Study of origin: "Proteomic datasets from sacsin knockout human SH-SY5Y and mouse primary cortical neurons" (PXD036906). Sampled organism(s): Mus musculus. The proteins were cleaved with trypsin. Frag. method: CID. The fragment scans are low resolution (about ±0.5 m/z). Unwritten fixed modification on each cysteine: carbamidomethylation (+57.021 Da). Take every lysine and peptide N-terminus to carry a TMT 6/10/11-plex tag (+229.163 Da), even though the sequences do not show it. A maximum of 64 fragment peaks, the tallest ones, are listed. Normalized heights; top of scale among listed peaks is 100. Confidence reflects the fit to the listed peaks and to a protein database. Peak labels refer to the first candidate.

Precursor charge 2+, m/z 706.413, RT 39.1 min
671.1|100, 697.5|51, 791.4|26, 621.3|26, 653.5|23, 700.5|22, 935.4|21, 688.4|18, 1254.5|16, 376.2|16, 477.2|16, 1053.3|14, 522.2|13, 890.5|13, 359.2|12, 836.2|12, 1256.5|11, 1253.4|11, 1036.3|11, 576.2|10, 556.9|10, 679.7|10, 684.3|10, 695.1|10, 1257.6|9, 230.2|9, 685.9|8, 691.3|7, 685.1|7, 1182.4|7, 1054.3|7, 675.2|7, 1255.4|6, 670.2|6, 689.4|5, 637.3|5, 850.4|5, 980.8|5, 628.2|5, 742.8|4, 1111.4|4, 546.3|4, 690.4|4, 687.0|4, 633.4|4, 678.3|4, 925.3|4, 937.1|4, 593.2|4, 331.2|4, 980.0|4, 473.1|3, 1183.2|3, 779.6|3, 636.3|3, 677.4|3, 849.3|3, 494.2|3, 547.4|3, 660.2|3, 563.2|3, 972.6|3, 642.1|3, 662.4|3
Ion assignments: 376.2: y1 +K, 477.2: y2 +T, 576.2: y3 +V, 791.4: y5 +SQ, 890.5: y6 +V, 522.2: b2 +EY, 621.3: b3 +V, 935.4: b6 +SQV, 1036.3: b7 +T, 691.3: b4-NH3, 331.2: a1, 494.2: a2, 593.2: a3, 359.2: b1 or y1-NH3, 697.5: p-H2O++
Peptide: EYVSQVTK (prob. 99%)
Elemental formula: C58[13C]8H108N12[15N]2O19; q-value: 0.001; Protein: Ubiquitin carboxyl-terminal hydrolase 38 (Usp38, Q8BW70); Order taken from the database: E1-Y2, S4-Q5